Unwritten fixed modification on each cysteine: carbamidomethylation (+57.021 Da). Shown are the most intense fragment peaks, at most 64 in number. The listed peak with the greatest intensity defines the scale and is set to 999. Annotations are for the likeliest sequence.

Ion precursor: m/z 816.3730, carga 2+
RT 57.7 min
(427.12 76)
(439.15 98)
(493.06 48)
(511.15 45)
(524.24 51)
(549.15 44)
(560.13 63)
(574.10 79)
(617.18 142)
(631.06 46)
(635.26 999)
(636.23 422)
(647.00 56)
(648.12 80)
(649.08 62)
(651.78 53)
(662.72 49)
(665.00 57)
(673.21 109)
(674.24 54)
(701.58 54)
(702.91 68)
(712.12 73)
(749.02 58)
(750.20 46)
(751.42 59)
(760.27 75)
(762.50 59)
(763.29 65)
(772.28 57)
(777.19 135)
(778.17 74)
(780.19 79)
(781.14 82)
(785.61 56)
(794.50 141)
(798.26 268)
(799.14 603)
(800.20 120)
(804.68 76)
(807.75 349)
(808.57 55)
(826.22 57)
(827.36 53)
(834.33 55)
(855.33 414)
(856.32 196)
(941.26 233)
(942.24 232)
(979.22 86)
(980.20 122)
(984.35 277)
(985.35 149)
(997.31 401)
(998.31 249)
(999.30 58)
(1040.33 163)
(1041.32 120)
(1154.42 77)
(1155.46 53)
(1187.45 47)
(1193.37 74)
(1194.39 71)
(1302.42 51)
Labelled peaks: y3 439.15 | y5 635.26 | y6 798.26 | y7 855.33 | y8 984.35 | y9 2+ 549.15 | y10 1154.42 | b6 648.12 | b7 777.19 | b8 834.33 | b9 997.31 | b11 1193.37 | y5-H2O 617.18 | b6-NH3 631.06 | b7-NH3 760.27 | b9-H2O 979.22 | b9-NH3 980.20 | prec-H2O 2+ 807.75 | y5 isotope 636.23 | b7 isotope 778.17 | y7 isotope 856.32 | y8 isotope 985.35 | b9 isotope 998.31 | y10 isotope 1155.46
Sequence: AQM(+31.99)DGLEGYPVYTR
Confidence: more likely than not, 80%

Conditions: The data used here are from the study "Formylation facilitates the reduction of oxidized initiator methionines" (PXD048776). The biological material was derived from Escherichia coli. The proteins had been digested by trypsin. Fragmented using CID. Fragment tolerance: 0.5 m/z.